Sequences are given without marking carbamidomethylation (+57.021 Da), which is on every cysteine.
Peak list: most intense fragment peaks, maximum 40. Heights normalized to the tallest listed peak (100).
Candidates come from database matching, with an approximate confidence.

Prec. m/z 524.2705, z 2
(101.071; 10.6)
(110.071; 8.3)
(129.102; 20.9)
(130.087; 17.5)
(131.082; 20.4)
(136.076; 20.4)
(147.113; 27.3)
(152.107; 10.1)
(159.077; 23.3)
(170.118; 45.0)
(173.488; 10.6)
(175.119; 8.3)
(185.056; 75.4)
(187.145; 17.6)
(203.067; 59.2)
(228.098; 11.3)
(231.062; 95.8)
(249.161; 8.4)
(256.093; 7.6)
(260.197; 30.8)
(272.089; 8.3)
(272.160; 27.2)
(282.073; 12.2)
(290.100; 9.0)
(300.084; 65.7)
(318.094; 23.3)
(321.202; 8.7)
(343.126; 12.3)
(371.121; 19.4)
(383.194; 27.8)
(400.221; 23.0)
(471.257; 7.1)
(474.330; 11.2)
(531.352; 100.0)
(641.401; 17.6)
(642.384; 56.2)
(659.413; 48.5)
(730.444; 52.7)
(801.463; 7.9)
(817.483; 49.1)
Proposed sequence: DDSAQGK[hydroxyisobutyryl]LK [90%]
Monoisotopic mass: 1046.5244 Da; Precursor mass error: +1.9 ppm; Share of listed intensity explained: 72%; Bond coverage: 7 of 8; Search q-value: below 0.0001; Protein match: Transcription factor A, mitochondrial (Tfam, P40630); Position in protein: 174-182; Species: Mus musculus; Measured neutral mass: 1046.526 Da
Fragment assignments: imm(Q) at 101.071; y1-H2O at 129.102; y1-NH3 at 130.087; int(SA-CO) at 131.082; y1 at 147.113; int(SA) at 159.077; a2 at 203.067; b2 at 231.062; y2 at 260.197; int(GK[hydroxyisobutyryl]) at 272.160; a3 at 290.100; b3-H2O at 300.084; b3 at 318.094; b4-H2O at 371.121; int(QGK[hydroxyisobutyryl]) at 400.221; int(AQGK[hydroxyisobutyryl]) at 471.257; y3 at 474.330; y4 at 531.352; y5-NH3 at 642.384; y5 at 659.413; y6 at 730.444; y7 at 817.483

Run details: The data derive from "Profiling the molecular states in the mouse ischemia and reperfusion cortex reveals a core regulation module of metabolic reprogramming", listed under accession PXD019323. Taxon: Mus musculus. The study examines how lactate accumulating during the ischemia stage of ischemic stroke affects brain injury through protein lysine lactylation. Label-free proteome and lactylproteome profiling compared mouse ischemic cortex from sham mice, mice after 6 h ischemia, and mice after 1.5 h ischemia plus 24 h reperfusion, with three replicates per group. Proteolysis: trypsin. The spectra come from Q Exactive Plus, and fragmentation was by HCD.